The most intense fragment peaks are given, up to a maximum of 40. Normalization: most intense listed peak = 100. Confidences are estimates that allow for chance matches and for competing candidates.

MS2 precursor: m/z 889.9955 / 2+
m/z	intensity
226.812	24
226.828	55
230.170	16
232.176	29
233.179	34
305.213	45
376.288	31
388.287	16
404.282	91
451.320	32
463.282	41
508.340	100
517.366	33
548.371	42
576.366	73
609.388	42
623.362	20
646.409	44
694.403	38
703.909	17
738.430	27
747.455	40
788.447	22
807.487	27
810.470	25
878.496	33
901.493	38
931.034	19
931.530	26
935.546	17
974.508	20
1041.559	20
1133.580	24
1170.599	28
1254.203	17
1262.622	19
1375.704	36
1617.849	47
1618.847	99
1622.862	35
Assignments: y1 +K[TMTpro] = 451.320, y2 +G = 508.340, y3 +T = 609.388, y4 +E = 738.430, y5 +Y = 901.493, y7 +TM = 1133.580, y8 +E = 1262.622, y9 +I = 1375.704, b1 +[TMTpro]-V = 404.282, b2 +I = 517.366, b3 +E = 646.409, b4 +T = 747.455, b5 +M = 878.496, b6 +Y = 1041.559, b7 +E = 1170.599, a1 = 376.288, cleaved tag = 305.213
Call: [TMTpro]-VIETMYETGK[TMTpro]
ID confidence: secure
Mods: a TMTpro tag on the N-terminus and a TMTpro tag on K10; Elemental formula: C67[13C]14H133N13[15N]4O24S; Precursor mass error: -0.9 ppm; Explained intensity: 47%; Bond coverage: 9 of 9; Neutral mass: 1777.976 Da; Residues the ladder does not order: none
Another precursor seems to contribute: [TMTpro]-TGIPDADK[TMTpro]VNIQIADGK[TMTpro] (3+, m/z 889.85): b2 = 463.282, b3 = 576.366, y3 = 623.362, y4 = 694.403, b5 = 788.447, y5 = 807.487, y6 = 935.546, b7 = 974.508

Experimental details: Protein cleavage by trypsin. Tandem mass spectra were obtained on Orbitrap Fusion Lumos.